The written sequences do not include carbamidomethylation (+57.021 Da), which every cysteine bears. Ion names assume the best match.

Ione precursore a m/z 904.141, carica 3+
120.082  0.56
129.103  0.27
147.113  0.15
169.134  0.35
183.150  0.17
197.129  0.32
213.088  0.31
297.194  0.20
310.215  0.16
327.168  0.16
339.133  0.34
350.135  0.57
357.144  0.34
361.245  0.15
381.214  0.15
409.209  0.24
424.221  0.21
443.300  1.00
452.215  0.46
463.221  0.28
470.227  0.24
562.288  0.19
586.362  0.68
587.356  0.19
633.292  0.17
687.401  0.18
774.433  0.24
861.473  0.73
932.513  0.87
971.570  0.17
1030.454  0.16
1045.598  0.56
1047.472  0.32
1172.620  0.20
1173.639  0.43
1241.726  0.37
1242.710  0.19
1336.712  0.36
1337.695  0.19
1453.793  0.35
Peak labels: 147.113: y1, 361.245: y3, 586.362: y5, 687.401: y6, 774.433: y7, 861.473: y8, 932.513: y9, 1045.598: y10, 1241.726: y12, 1453.793: y14, 350.135: b3, 463.221: b4, 562.288: b5, 1047.472: b9, 129.103: y1-H2O, 1172.620: y22-NH3²⁺, 1030.454: b9-NH3, 169.134: internal PV-CO, 197.129: internal PV, 213.088: internal PD, 310.215: internal PVL, 327.168: internal TPQ, 409.209: internal PDPV, 120.082: imm(F)
Best hit: SDFIVNENQPLPDPVLASSTPQTIK, confident
Theoretical neutral mass: 2709.3861 Da
Matched intensity: 64%
Cleavages seen: 14 of 24

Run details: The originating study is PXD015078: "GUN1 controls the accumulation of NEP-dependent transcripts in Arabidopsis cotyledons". The sample under study is from Arabidopsis thaliana. Conditions of this sample: strain: Col-0; genotype: wild type; material: seedlings (cotyledons); treatment: lincomycin; time: 6 days after sowing; extract: soluble protein fraction. Enzyme used for proteolysis: trypsin. Instrument for these spectra: Q Exactive.